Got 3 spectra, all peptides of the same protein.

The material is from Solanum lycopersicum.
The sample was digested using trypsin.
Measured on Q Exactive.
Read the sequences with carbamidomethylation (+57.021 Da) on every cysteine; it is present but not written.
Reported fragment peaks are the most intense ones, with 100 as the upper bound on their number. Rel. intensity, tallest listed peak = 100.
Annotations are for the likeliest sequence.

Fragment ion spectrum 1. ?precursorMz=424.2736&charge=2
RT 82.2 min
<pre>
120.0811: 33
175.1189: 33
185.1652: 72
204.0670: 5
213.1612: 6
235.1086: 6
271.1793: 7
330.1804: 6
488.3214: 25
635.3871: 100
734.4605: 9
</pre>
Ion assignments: 635.39 y5; 185.17 a2; 120.08 imm F; 175.12 y1; 488.32 y4; 734.46 y6; 271.18 y2-17; 213.16 b2; 235.11 internal FS
Shortlist:
1. LVFSLLR: very strong, 99%

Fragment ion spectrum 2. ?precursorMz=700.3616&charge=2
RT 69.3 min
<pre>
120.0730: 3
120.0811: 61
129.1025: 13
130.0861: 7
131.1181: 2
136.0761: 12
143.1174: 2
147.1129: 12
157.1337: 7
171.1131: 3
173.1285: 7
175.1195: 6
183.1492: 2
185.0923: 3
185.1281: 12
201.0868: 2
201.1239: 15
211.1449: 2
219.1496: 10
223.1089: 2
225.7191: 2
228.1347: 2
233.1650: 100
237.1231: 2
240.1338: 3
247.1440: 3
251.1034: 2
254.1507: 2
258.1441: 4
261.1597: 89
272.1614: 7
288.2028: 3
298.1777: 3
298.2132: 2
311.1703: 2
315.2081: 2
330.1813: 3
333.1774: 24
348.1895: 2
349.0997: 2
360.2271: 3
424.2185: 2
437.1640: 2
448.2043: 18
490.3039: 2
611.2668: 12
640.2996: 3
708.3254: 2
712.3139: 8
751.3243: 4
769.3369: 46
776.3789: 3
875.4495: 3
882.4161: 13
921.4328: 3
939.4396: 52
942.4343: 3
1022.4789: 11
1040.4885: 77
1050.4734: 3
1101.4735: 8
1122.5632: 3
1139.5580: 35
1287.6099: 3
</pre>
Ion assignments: 233.17 a2; 261.16 b2; 1040.49 y10; 120.08 imm F; 939.44 y9; 769.34 y7; 1139.56 y11; 333.18 y3; 448.20 y4; 201.12 internal VT; 129.10 y1-18; 882.42 y8; 611.27 y5; 136.08 imm Y; 147.11 y1; 1022.48 y10-18; 219.15 internal FV-28; 712.31 y6; 272.16 internal TGL; 130.09 y1-17; 173.13 internal VT-28; 751.32 y7-18; 258.14 y2-18; 360.23 b3; 921.43 y9-18; 247.14 internal FV; 171.11 internal GL; 330.18 internal FVT-18; 348.19 internal FVT; 437.16 internal GTYD; 254.15 internal TGL-18; 143.12 internal GL-28; 228.13 internal GLG
Shortlist:
1. LFVTGLGTYDGEK: very strong, 99%

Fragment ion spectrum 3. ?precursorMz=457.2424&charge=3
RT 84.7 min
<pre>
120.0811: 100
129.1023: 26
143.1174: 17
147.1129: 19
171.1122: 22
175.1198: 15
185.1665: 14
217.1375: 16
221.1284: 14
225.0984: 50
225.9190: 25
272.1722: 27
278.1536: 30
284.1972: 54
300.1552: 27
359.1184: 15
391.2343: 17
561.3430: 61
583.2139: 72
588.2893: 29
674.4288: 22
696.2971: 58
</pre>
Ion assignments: 583.21 b5; 561.34 y5; 696.30 b6; 284.20 internal LLG; 225.10 b2; 278.15 y2; 129.10 y1-18; 171.11 internal LG; 674.43 y6; 147.11 y1; 143.12 internal LG-28; 391.23 y3; 359.12 internal NED
Shortlist:
1. SHNEDLLGLLMK: very strong, 99%

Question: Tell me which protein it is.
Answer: GLYCOALKALOID METABOLISM 6 (GAME6, A0A3Q7H9W3).

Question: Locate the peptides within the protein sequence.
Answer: LFVTGLGTYDGEK (134-146), LVFSLLR (221-227), SHNEDLLGLLMK (284-295).

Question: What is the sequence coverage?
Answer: 32 of 516 residues covered (6%).